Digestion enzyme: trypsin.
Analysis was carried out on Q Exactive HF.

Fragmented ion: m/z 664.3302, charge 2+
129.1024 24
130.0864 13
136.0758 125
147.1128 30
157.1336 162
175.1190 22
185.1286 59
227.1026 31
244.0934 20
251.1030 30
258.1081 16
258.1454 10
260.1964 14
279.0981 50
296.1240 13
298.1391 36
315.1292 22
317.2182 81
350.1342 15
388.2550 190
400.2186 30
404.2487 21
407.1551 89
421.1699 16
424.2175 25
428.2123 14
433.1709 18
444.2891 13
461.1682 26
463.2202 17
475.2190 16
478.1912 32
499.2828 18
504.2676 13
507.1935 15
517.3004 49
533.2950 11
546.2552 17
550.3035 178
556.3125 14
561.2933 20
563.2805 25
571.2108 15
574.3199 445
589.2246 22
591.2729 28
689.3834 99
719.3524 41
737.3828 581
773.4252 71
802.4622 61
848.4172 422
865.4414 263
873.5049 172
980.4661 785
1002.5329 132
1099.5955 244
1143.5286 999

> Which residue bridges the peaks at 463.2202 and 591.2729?
They sit 128.0527 apart, and that matches glutamine (Q) (residue mass 128.0586).

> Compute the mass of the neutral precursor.
Result 1326.646 Da; calc: (m/z − 1.00728) × 2.

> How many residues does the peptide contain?
Residues: 12.

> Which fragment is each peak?
147.1128 = y1, 260.1964 = y2, 317.2182 = y3, 388.2550 = y4, 517.3004 = y5, 574.3199 = y6, 737.3828 = y7, 865.4414 = y8, 980.4661 = y9, 1143.5286 = y10, 185.1286 = b2, 463.2202 = b4, 591.2729 = b5, 129.1024 = y1-H2O, 130.0864 = y1-NH3, 499.2828 = y5-H2O, 556.3125 = y6-H2O, 848.4172 = y8-NH3, 424.2175 = y8-H2O++, 157.1336 = a2, 563.2805 = a5, 244.0934 = int(DQ), 251.1030 = int(YD-CO), 258.1081 = int(GEA), 279.0981 = int(YD), 315.1292 = int(GEAG), 350.1342 = int(YGE), 407.1551 = int(YDQ), 421.1699 = int(YGEA), 478.1912 = int(QYGE), 136.0758 = immonium Y

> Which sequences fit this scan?
AIYDQYGEAGLK
Probability correct: 99%